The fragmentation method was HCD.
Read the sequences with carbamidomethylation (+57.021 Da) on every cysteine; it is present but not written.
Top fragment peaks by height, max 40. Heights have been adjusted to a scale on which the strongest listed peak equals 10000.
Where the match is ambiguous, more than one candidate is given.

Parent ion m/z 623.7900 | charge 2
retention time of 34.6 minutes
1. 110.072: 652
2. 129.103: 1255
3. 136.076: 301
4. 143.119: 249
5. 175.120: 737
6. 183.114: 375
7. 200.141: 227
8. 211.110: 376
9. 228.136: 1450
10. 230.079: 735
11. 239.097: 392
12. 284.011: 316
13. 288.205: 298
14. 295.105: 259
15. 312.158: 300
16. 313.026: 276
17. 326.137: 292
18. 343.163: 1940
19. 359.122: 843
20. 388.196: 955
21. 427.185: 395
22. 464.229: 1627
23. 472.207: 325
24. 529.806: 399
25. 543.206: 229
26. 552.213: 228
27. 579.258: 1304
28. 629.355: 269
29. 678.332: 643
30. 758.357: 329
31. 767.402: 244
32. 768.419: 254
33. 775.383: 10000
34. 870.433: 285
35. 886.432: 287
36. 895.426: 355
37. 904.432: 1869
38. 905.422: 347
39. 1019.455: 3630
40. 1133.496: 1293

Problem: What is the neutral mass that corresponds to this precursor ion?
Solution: Result 1245.565 Da; calc: (m/z − 1.00728) × 2.

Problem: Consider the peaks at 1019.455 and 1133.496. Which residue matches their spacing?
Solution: Here the gap is 114.041, a match for asparagine (N) with its residue mass of 114.043.

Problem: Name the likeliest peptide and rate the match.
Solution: INDEPVDMSAR
Confidence: 90%

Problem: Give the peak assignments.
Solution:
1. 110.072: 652 none
2. 129.103: 1255 none
3. 136.076: 301 none
4. 143.119: 249 none
5. 175.120: 737 y1
6. 183.114: 375 none
7. 200.141: 227 a2
8. 211.110: 376 b2-NH3
9. 228.136: 1450 b2
10. 230.079: 735 internal-ND
11. 239.097: 392 none
12. 284.011: 316 none
13. 288.205: 298 none
14. 295.105: 259 none
15. 312.158: 300 internal-PVD
16. 313.026: 276 none
17. 326.137: 292 b3-NH3
18. 343.163: 1940 b3
19. 359.122: 843 internal-NDE
20. 388.196: 955 y7++
21. 427.185: 395 none
22. 464.229: 1627 y4
23. 472.207: 325 b4
24. 529.806: 399 none
25. 543.206: 229 none
26. 552.213: 228 none
27. 579.258: 1304 y5
28. 629.355: 269 none
29. 678.332: 643 y6
30. 758.357: 329 y7-NH3
31. 767.402: 244 none
32. 768.419: 254 none
33. 775.383: 10000 y7
34. 870.433: 285 none
35. 886.432: 287 none
36. 895.426: 355 none
37. 904.432: 1869 y8
38. 905.422: 347 none
39. 1019.455: 3630 y9
40. 1133.496: 1293 y10

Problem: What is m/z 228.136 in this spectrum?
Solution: m/z 228.136 is identified as b2, representing the first 2 residues (IN), charge 1+.

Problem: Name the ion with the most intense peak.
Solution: The peak at m/z 775.383 comes from y7, that is, the last 7 residues (PVDMSAR), charge 1+.